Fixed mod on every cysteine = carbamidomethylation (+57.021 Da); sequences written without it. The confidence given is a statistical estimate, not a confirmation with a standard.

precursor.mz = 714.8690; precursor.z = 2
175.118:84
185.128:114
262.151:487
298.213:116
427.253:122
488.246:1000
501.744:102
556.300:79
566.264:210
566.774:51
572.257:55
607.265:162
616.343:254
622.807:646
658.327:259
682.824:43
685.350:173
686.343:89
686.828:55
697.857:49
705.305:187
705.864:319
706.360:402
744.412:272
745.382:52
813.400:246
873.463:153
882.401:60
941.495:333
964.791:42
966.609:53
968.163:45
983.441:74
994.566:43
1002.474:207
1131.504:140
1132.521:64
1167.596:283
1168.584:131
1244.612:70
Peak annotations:
y1 175.118
b2 185.128
y2 262.151
b3 298.213
b4 427.253
y4 488.246
y8++ 501.744
b5 556.300
y9++ 566.264
y5 616.343
y10++ 622.807
y11++ 658.327
b6 685.350
prec-H2O++ 705.864
prec-NH3++ 706.360
y6 744.412
b7 813.400
b8 941.495
y8 1002.474
b10 1167.596
y10 1244.612
Peptide: LALEEEQKPESR
Match probability: 99%
Mods: none
Chemical formula: C60H101N17O23
Error: -1.5 ppm
Explained intensity: 79%
Bonds covered: 10 of 11
Residues the ladder does not order: P9-E10

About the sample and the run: Sample conditions: run type: standard. Fragmented using HCD. Origin: chemical peptide synthesis.